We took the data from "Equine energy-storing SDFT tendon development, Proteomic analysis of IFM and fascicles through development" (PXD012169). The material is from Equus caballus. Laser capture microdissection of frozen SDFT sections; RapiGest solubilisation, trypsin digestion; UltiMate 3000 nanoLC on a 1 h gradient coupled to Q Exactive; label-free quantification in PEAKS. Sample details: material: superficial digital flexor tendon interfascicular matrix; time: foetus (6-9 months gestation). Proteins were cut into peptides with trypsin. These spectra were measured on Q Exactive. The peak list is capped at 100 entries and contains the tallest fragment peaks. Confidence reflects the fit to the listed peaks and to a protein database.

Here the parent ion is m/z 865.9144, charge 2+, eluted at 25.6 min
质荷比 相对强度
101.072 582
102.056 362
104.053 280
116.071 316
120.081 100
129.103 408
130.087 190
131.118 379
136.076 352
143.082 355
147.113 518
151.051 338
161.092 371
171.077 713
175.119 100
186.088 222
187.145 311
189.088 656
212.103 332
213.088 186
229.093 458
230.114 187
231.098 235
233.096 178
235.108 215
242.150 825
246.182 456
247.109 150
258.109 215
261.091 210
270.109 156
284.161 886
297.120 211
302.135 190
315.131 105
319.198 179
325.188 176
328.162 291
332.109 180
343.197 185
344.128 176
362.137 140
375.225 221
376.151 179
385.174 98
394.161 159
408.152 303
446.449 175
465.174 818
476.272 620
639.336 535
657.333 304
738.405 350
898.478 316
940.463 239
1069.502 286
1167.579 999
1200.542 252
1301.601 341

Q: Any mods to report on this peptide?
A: No modifications to list.

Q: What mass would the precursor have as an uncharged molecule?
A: A neutral mass of 1729.814 Da follows from (m/z − 1.00728) × 2.

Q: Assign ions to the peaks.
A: 147.113 y1, 246.182 y2, 375.225 y3, 476.272 y4, 639.336 y5, 738.405 y6, 940.463 y8, 1069.502 y9, 1200.542 y10, 1301.601 y11, 189.088 b2, 129.103 y1-H2O, 130.087 y1-NH3, 171.077 b2-H2O, 284.161 b3-H2O, 161.092 a2, 302.135 int. SDV, 325.188 int. TLQ-H2O, 332.109 int. ESD, 343.197 int. TLQ, 344.128 int. TME-H2O, 362.137 int. TME, 376.151 int. YTE-H2O, 394.161 int. YTE, 101.072 Imm-Q, 102.056 Imm-E, 104.053 Imm-M, 136.076 Imm-Y

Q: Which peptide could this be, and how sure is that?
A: STLQTMESDVYTEVK
Est. probability: 0.99

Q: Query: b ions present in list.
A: b2.

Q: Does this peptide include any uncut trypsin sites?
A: Zero.